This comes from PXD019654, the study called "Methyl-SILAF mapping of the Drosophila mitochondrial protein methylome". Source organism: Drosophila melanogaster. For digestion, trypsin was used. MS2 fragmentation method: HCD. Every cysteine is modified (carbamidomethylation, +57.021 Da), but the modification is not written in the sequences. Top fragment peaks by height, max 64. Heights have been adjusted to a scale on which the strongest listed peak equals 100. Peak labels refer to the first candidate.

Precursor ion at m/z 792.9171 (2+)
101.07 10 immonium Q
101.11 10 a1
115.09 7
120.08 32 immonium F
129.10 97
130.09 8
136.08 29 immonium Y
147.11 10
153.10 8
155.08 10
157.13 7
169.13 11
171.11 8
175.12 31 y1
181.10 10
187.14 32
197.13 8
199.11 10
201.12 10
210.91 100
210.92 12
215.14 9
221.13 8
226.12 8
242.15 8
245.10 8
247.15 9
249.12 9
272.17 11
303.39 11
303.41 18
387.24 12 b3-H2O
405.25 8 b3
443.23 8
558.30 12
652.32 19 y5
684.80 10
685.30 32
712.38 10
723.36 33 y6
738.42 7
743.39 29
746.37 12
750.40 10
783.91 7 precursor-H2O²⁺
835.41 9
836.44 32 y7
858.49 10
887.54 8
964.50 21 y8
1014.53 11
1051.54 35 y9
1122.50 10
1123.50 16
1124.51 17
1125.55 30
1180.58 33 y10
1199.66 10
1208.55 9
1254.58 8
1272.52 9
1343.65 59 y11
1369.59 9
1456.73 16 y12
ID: KLYESQLAFGSWR 0.99
Modified residues: none; Chemical formula: C74H109N19O20; Theoretical neutral mass: 1583.8096 Da; Explained intensity: 34%; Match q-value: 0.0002; Observed mass: 1583.820 Da; Order not shown by the fragments: F9-W12